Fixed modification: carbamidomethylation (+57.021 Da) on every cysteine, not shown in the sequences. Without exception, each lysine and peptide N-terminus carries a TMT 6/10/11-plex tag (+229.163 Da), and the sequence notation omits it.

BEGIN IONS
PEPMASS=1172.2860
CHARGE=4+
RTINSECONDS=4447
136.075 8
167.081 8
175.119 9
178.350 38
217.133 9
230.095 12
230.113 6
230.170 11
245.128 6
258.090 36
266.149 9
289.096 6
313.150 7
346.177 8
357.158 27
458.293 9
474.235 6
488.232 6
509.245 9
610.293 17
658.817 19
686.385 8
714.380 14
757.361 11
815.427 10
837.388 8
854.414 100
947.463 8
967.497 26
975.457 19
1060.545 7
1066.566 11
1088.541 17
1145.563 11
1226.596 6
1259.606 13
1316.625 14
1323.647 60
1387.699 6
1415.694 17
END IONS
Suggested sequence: QM(+15.99)LCTCLGNGVSCQETAVTQTYGGNSNGEPCVLPFTYNGR (0.90)
Mods: oxidation on M2
Molecular formula: C191[13C]4H306N55[15N]O68S5
Backbone bonds with an ion: 9 of 39
Measured neutral mass: 4685.115 Da
Order not shown by the fragments: Q1-E29, Y37-G39
Peak annotations: y7 = 854.414, y11 = 1323.647, int PC = 258.090, int PCV = 357.158, y8 = 967.497, b6-CH4SO = 975.457, b11-CH4SO = 1415.694, y5 = 610.293, b7-CH4SO = 1088.541, b4-CH4SO = 714.380, b10-CH4SO = 1316.625, b9-CH4SO = 1259.606, int PC-CO = 230.095, y6 = 757.361, intact tag = 230.170, y9 = 1066.566, b8-CH4SO = 1145.563, b5-CH4SO = 815.427, y1 = 175.119, int PF-CO = 217.133, y4 = 509.245, y7-NH3 = 837.388, imm. Y = 136.075, int PFT = 346.177, int PF = 245.128, int TQ = 230.113, b2-NH3 = 488.232, int CQ = 289.096, y10 = 1226.596

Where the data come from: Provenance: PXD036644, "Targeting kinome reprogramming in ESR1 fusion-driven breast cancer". The study's record names Homo sapiens and Mus musculus. Sample conditions: material: patient-derived xenograft tumor; clinical group: ER-positive breast cancer; fraction: 04. Protein cleavage by trypsin. Fragment spectra were generated by HCD and measured on LTQ Orbitrap.